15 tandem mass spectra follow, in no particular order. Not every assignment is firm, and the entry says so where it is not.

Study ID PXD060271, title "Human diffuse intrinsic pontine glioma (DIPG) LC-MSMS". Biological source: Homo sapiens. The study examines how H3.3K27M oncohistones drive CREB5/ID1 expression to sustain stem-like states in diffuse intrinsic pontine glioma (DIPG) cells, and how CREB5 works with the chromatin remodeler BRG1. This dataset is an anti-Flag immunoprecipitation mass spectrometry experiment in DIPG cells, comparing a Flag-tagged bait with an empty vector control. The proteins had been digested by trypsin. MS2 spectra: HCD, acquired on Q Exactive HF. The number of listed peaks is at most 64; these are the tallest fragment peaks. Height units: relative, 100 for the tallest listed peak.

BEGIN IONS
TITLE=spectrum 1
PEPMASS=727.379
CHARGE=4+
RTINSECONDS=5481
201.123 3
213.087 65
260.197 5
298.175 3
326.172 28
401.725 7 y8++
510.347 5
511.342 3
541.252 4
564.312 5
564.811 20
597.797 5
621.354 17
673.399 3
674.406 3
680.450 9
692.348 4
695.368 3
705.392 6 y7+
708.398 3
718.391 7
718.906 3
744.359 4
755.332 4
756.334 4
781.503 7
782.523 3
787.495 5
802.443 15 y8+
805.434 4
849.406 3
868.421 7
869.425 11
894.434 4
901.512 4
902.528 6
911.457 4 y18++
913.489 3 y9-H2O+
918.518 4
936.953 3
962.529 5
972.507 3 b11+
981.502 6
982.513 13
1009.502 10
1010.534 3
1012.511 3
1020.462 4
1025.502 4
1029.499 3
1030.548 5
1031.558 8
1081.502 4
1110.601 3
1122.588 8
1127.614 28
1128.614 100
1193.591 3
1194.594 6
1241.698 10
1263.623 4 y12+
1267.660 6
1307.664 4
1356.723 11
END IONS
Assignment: AAGGIELFVGGIGPD[Dehydrated]GHIAFNEPGSSLVSR [25%]; else AAGGIELFVGGIGPDGHIAFNE[Dehydrated]PGSSLVSR [10%]; else something unlisted [65%]
These differ only in where the modification sits.

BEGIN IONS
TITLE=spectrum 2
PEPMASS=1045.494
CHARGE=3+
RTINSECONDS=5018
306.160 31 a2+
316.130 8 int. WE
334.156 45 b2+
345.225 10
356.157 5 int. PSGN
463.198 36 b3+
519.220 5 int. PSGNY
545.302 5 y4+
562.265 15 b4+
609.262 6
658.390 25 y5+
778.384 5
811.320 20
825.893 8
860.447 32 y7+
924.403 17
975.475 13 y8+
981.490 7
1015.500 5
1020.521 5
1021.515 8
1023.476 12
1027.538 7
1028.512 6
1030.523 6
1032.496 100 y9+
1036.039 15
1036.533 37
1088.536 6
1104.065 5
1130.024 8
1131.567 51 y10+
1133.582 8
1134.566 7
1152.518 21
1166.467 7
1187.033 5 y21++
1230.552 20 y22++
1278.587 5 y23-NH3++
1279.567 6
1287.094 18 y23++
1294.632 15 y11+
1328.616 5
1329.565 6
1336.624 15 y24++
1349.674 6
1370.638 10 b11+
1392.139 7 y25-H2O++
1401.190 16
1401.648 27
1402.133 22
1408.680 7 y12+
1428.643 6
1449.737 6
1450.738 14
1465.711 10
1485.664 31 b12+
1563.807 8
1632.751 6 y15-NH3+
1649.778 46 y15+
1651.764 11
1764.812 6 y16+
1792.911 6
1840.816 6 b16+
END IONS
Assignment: FWEVISDEH[Carbamidomethyl]GIDPSGNYVGDSDLQLER [45%]; else FWEVISDE[Carbamidomethyl]HGIDPSGNYVGDSDLQLER [20%]; else FWEVISD[Carbamidomethyl]EHGIDPSGNYVGDSDLQLER [10%]; else something unlisted [25%]
These differ only in where the modification sits.

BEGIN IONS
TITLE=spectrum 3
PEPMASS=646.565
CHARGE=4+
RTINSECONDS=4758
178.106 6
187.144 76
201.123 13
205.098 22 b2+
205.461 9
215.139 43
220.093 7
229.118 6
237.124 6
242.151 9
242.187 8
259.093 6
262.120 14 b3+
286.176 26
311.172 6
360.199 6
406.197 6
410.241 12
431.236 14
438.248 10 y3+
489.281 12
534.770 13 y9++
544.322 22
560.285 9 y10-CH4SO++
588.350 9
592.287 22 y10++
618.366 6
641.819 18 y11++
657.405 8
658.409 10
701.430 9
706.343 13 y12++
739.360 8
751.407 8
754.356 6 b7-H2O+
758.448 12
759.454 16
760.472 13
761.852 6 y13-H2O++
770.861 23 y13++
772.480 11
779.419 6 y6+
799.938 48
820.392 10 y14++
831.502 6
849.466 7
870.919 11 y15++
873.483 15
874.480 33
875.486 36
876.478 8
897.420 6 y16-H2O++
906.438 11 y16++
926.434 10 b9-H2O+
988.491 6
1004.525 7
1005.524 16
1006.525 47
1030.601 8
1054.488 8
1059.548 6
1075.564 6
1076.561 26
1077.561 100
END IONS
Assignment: GFGFVTYATVEEVDAAM[Oxidation]NARPH[Carbamidomethyl]K [70%]; else something unlisted [30%]

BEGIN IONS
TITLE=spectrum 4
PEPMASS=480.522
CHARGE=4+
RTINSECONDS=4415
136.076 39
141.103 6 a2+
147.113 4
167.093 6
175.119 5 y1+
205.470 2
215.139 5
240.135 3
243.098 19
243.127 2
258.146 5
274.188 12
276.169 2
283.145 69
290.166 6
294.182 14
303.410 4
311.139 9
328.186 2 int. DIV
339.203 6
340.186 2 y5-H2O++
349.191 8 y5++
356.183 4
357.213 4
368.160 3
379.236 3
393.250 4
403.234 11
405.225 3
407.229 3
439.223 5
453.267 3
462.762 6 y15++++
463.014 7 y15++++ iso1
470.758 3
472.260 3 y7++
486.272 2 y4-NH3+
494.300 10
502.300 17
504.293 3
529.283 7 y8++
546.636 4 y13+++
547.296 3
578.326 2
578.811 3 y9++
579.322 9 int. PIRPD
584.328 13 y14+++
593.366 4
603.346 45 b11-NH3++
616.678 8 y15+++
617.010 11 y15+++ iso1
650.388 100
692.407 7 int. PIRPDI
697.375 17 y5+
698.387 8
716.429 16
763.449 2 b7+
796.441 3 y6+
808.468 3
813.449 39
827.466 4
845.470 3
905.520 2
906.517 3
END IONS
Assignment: APIRPDIVNFVH[Carbamidomethyl]TNLR [75%]; else something unlisted [25%]

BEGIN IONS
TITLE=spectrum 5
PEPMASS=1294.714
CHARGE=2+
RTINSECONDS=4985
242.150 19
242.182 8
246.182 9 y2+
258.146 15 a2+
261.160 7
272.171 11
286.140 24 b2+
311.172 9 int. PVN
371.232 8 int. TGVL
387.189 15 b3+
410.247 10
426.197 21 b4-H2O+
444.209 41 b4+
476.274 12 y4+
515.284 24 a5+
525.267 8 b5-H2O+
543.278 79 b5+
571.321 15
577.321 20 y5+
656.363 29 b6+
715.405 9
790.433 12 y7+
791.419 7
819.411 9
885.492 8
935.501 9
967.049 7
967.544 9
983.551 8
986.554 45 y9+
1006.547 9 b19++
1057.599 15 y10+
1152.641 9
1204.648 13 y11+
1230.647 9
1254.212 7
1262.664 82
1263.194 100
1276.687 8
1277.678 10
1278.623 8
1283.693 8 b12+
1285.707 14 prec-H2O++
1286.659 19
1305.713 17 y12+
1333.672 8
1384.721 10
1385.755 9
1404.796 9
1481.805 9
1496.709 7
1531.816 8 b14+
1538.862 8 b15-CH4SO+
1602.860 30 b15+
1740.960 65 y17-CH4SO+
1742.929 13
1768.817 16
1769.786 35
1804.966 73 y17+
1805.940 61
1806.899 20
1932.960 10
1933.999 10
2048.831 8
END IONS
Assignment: [Carbamidomethyl]-VETGVLKPGM[Oxidation]VVTFAPVNVTTEVK [70%]; else something unlisted [30%]

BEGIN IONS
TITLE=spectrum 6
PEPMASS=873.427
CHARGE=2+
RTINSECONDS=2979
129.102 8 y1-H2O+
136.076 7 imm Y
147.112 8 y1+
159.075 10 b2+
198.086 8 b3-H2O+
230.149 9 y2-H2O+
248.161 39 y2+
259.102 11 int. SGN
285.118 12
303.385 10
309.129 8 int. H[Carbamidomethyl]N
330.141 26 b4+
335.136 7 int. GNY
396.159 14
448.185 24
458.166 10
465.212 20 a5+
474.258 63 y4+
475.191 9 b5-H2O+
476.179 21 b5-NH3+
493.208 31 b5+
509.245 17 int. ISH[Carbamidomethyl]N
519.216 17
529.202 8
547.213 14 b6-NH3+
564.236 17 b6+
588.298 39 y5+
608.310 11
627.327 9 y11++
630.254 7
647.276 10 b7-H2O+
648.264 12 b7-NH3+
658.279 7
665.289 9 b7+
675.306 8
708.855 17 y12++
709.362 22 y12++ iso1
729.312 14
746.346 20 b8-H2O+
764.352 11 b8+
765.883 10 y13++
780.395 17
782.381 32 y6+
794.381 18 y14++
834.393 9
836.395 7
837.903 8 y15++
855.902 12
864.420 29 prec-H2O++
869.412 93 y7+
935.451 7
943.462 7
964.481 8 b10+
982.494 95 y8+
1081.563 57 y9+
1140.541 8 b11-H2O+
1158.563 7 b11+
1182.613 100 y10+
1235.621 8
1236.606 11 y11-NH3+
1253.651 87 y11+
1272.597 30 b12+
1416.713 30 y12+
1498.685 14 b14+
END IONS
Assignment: ASGNYATVISH[Carbamidomethyl]NPETK [90%]
Explained intensity: 84%
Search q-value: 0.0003

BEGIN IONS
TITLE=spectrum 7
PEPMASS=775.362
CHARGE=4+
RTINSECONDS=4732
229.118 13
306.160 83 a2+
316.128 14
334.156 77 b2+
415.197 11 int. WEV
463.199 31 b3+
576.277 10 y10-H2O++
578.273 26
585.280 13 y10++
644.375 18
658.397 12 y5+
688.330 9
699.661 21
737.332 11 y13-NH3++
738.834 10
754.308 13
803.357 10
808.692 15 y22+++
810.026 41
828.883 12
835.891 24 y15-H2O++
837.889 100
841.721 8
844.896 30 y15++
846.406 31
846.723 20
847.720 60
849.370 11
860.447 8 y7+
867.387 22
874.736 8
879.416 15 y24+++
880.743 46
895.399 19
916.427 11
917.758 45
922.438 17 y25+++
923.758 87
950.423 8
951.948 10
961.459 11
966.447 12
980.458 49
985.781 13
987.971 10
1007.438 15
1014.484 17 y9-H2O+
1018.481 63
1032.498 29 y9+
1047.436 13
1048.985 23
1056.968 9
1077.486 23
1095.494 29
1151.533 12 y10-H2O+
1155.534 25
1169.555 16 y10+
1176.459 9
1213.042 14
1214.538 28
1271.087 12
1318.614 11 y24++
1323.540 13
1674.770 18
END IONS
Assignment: FWEVISD[Dehydrated]EHGIDPTGTYHGDSDLQLER [10%]; else FWEVISDEHGID[Dehydrated]PTGTYHGDSDLQLER [10%]; else FWEVISDEHGIDPT[Dehydrated]GTYHGDSDLQLER [5%]; else FWEVISDEHGIDPTGT[Dehydrated]YHGDSDLQLER [5%]; else something unlisted [70%]
These differ only in where the modification sits.

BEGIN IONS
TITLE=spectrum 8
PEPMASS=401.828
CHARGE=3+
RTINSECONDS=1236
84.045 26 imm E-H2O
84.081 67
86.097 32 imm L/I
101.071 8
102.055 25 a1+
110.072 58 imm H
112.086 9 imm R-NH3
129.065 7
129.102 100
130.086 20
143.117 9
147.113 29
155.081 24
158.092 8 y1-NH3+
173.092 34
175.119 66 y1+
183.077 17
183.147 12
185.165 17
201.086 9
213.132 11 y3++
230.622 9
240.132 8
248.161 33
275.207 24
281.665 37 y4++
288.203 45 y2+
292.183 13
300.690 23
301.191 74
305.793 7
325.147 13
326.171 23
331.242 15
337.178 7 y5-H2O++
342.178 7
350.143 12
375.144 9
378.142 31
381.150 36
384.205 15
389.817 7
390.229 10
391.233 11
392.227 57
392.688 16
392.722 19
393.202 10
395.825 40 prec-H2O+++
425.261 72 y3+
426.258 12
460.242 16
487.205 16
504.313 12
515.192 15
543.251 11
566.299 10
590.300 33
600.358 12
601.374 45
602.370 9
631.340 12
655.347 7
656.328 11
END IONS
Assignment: EDTEEHHLR plus a calcium ion in place of two protons (+37.947 Da), site not determined [90%]

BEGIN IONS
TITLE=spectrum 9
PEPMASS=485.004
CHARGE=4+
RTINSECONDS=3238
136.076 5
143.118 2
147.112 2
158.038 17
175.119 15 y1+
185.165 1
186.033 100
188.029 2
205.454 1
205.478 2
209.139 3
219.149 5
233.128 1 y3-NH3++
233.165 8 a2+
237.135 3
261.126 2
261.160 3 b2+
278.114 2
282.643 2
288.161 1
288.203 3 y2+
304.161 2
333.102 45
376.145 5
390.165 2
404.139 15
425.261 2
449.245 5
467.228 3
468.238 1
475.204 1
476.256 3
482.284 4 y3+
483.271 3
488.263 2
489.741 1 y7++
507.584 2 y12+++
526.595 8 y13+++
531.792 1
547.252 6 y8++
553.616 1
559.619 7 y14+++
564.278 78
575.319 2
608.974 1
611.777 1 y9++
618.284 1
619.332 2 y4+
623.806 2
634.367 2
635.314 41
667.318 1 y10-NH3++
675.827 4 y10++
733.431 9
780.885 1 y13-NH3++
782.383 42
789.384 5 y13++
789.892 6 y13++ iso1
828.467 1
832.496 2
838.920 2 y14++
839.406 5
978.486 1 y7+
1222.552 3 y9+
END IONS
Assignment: IFVGGIKEDTEEHH[Carbamidomethyl]LR [25%]; else LFVGGIKEDTEEHH[Carbamidomethyl]LR [25%]; else IFVGGIKEDTEEH[Carbamidomethyl]HLR [20%]; else something unlisted [30%]

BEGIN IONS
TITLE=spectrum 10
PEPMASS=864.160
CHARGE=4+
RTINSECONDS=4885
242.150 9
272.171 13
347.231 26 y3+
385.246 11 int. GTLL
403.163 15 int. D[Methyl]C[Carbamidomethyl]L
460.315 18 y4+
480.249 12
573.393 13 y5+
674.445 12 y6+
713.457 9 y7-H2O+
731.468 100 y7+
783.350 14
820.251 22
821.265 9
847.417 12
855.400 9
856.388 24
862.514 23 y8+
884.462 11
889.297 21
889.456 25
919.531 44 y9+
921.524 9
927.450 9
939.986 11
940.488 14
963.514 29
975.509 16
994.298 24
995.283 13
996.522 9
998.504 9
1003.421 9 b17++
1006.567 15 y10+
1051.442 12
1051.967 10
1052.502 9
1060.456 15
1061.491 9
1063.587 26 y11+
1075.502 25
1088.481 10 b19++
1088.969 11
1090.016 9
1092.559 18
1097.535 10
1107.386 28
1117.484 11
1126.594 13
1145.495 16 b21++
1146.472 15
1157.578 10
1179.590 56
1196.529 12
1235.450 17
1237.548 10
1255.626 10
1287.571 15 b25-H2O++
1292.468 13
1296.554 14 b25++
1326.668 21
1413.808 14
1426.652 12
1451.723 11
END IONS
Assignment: KEAESC[Carbamidomethyl]D[Methyl]C[Carbamidomethyl]LQGFQLTHSLGGGTGSGMGTLLISK [10%]; else KE[Methyl]AESC[Carbamidomethyl]DC[Carbamidomethyl]LQGFQLTHSLGGGTGSGMGTLLISK [10%]; else KEAE[Methyl]SC[Carbamidomethyl]DC[Carbamidomethyl]LQGFQLTHSLGGGTGSGMGTLLISK [10%]; else K[Methyl]EAESC[Carbamidomethyl]DC[Carbamidomethyl]LQGFQLTHSLGGGTGSGMGTLLISK [5%]; else something unlisted [65%]
These differ only in where the modification sits.

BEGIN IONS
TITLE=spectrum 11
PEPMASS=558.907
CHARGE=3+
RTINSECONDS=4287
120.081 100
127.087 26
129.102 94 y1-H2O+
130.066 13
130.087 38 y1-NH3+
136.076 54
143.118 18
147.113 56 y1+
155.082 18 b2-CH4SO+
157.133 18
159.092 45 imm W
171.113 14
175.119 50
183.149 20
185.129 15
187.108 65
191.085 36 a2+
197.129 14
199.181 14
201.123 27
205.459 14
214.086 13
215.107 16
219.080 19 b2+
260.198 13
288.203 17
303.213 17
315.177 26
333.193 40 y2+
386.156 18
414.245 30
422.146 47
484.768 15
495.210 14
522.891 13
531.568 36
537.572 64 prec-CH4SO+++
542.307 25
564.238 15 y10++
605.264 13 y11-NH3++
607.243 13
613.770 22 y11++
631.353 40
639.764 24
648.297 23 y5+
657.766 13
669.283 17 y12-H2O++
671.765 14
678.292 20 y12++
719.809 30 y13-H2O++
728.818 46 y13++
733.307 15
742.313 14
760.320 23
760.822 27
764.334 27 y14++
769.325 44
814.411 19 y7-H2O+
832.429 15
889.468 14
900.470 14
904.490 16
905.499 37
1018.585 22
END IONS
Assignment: M[Oxidation]ATEVAADALGEEWK with a calcium ion in place of two protons (+37.947 Da); the site is not settled [90%]

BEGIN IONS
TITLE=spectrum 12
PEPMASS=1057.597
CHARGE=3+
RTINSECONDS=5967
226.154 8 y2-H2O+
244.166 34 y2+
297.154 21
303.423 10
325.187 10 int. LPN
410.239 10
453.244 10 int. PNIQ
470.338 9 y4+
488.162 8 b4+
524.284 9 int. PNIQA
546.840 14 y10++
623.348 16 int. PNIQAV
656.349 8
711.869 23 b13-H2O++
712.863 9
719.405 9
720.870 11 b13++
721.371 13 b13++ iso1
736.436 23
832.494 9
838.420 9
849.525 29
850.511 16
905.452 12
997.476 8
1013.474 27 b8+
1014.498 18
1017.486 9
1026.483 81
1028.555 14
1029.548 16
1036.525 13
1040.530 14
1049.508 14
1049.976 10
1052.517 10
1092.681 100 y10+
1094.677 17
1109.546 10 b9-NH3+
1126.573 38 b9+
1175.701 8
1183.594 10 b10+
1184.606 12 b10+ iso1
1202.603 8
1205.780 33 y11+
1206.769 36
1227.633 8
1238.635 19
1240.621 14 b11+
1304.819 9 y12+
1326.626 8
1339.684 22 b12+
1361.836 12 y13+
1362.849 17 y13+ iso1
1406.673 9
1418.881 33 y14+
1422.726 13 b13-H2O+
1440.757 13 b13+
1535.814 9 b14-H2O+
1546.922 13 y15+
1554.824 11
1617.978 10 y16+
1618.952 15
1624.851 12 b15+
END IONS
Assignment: NDEELNK[Carbamidomethyl]LLGGVTIAQGGVLPNIQAVLLPK [60%]; else something unlisted [40%]

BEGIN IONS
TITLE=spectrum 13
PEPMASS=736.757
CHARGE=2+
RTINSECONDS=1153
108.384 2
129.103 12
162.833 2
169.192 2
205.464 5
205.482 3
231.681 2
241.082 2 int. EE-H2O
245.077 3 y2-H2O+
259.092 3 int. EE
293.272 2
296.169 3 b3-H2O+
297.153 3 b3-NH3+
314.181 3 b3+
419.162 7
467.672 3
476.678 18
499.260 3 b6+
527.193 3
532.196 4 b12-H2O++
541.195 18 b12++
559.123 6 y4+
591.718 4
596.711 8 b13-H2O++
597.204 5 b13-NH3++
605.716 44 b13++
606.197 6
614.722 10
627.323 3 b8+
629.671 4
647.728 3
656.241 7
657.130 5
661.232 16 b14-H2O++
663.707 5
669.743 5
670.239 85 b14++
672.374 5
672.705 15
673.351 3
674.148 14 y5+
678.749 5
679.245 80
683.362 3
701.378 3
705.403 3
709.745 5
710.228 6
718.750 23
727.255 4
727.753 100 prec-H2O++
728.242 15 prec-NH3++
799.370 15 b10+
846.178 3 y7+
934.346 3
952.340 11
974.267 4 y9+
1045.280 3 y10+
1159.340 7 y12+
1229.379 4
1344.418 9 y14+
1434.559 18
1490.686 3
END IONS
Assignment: KGQGGAGAGDDEEED + a calcium ion in place of two protons (+37.947 Da) (site open) [90%]

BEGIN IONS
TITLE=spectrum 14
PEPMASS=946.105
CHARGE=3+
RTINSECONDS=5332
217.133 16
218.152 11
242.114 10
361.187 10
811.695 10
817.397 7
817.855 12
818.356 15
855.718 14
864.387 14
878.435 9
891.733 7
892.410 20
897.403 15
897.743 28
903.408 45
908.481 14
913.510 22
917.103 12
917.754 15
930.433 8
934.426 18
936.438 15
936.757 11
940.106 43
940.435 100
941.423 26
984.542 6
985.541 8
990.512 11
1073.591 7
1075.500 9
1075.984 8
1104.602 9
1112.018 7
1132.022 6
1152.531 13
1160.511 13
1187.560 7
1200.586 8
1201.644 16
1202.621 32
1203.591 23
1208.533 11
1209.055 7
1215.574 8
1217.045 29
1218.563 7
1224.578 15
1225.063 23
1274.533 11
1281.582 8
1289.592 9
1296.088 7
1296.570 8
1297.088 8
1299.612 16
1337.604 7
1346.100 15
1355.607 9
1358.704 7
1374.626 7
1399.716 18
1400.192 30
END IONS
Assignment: unidentified

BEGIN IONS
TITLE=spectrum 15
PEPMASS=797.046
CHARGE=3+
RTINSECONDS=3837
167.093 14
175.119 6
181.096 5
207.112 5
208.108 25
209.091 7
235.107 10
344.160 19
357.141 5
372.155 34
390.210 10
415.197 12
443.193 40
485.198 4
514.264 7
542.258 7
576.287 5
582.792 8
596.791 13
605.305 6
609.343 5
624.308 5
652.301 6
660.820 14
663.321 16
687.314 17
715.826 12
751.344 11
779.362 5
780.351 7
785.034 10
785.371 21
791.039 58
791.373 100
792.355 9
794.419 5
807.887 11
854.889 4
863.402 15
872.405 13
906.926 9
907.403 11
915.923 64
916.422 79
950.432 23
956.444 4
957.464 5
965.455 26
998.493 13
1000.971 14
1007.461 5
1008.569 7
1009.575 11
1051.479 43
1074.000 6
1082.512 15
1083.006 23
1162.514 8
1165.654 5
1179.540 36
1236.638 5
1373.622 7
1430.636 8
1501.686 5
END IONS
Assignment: unassigned